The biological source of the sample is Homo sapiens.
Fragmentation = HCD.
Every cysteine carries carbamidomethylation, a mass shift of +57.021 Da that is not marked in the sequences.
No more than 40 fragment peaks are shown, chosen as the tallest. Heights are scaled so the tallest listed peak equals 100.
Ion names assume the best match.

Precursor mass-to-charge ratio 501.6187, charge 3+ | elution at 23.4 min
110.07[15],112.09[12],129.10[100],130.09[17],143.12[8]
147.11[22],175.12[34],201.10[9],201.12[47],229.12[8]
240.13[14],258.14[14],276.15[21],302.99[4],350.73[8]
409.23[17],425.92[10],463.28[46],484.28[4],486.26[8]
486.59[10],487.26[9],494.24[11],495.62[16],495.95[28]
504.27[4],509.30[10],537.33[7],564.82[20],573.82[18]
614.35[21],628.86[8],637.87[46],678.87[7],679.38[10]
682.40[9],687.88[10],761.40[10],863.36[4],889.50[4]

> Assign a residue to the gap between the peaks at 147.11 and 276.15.
The distance between the peaks is 129.04, which fits the residue mass of glutamate (E), 129.04.

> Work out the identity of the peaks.
y_1 at 147.11, y_2 at 276.15, y_4 at 504.27, y_6 at 761.40, y_7 at 889.50, y_8^2+ at 509.30, y_9^2+ at 573.82, y_10^2+ at 637.87, y_11^3+ at 463.28, b_2 at 229.12, b_4 at 486.26, b_5 at 614.35, b_11^2+ at 678.87, y_1-H2O at 129.10, y_1-NH3 at 130.09, y_2-H2O at 258.14, y_9-H2O^2+ at 564.82, y_10-H2O^2+ at 628.86, a_2 at 201.12, precursor-H2O^3+ at 495.62, precursor-NH3^3+ at 495.95

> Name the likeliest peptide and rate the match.
- DLKEKKEKVEEK (near certain, 99%)